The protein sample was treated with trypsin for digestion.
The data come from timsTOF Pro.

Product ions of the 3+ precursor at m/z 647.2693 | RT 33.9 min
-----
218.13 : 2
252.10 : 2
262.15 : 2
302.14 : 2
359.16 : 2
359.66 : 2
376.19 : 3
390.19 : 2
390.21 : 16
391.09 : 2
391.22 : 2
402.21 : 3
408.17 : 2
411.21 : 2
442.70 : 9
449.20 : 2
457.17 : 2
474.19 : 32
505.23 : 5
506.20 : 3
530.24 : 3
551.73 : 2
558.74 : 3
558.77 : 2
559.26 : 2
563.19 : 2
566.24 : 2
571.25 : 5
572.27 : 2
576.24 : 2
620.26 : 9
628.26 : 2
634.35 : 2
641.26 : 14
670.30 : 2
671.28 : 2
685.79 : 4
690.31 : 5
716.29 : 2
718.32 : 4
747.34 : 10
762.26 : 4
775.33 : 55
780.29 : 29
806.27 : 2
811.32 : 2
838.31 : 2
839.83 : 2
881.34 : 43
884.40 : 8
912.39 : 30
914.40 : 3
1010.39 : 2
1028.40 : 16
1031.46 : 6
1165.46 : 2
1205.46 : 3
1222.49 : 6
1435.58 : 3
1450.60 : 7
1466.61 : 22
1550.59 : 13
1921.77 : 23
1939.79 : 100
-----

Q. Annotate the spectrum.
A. 262.15 = y2 +SR, 390.21 = y4 +AG, 505.23 = y5 +D, 620.26 = y6 +D, 780.29 = y7 +C(cam), 881.34 = y8 +T, 1028.40 = y9 +F, 1165.46 = y10 +H, 1222.49 = y11 +G, 1466.61 = y13 +PF, 359.16 = b3 +SRD, 474.19 = b4 +D, 571.25 = b5 +P, 718.32 = b6 +F, 359.66 = b6(2+), 775.33 = b7 +G, 912.39 = b8 +H, 530.24 = b9(2+) +F, 1435.58 = b12 +TC(cam)D, 1550.59 = b13 +D, 811.32 = b14(2+) +A, 839.83 = b15(2+) +G, 302.14 = y3-NH3, 1010.39 = y9-H2O, 506.20 = y9-NH3(2+), 1205.46 = y11-NH3, 457.17 = b4-NH3, 690.31 = a6, 747.34 = a7, 884.40 = a8, 641.26 = p-H2O(3+), 1939.79 = p

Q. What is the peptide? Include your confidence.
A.
1) SRDDPFGHFTC(cam)DDAGSR 99%

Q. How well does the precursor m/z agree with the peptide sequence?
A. Calculation gives m/z 647.2711, hence an error of -2.8 ppm.

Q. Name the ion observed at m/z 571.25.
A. m/z 571.25 corresponds to b5, i.e. the first 5 residues (SRDDP), charge 1+.

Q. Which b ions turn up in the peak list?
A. b3, b4, b5, b6, b7, b8, b9, b12, b13, b14 and b15.